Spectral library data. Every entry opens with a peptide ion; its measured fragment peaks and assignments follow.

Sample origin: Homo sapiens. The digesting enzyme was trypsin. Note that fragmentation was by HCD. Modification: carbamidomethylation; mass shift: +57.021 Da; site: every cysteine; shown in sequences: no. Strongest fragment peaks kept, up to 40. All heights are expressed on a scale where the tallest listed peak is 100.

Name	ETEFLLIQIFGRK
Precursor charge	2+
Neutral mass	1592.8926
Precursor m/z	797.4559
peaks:
"120.081","20" (F immonium)
"185.093","8"
"195.076","11"
"213.087","22" (b2-H2O)
"231.096","10" (b2)
"261.160","8" (internal-FL)
"277.118","13" (internal-EF)
"324.119","11"
"342.130","35" (b3-H2O)
"360.140","29" (b3)
"360.235","19" (y3)
"378.168","9" (internal-TEF)
"390.202","7" (internal-EFL)
"461.205","6"
"473.234","8"
"479.211","8" (a4)
"489.199","28" (b4-H2O)
"507.210","16" (b4)
"507.305","27" (y4)
"575.274","6"
"586.320","7"
"592.302","8" (a5)
"602.280","23" (b5-H2O)
"617.886","9" (y10++)
"620.293","14" (b5)
"620.388","26" (y5)
"682.407","11" (y11++)
"715.359","11" (b6-H2O)
"731.421","8" (y6-NH3)
"732.936","6" (y12++)
"733.388","11"
"733.430","12"
"748.447","78" (y6)
"788.449","23" (precursor-H2O++)
"846.518","9"
"861.531","93" (y7)
"974.616","100" (y8)
"1087.701","47" (y9)
"1234.773","19" (y10)
"1363.820","11" (y11)
END
ID confidence: confident

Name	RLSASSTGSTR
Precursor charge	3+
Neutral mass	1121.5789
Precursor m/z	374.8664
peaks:
"116.071","7"
"122.081","8"
"125.071","8"
"143.082","6"
"158.092","7" (y1-NH3)
"175.119","16" (y1)
"212.102","6"
"252.133","11" (y5-H2O++)
"270.193","7" (b2)
"276.165","12" (y2)
"286.009","9"
"286.642","38"
"287.007","17"
"289.005","7"
"315.073","7"
"320.182","9"
"334.181","6"
"339.213","14" (b3-H2O)
"347.186","6"
"356.070","26"
"356.856","15"
"357.067","46"
"357.227","26" (b3)
"359.066","25"
"362.860","22"
"363.197","44" (y3)
"400.266","27" (a4)
"402.207","6" (y4-H2O)
"420.219","100" (y4)
"428.261","67" (b4)
"487.299","14" (a5)
"497.283","29" (b5-H2O)
"515.293","35" (b5)
"521.268","38" (y5)
"572.277","38"
"574.327","9" (a6)
"584.316","34" (b6-H2O)
"602.325","15" (b6)
"608.293","12" (y6)
"659.307","10"
END
ID confidence: confident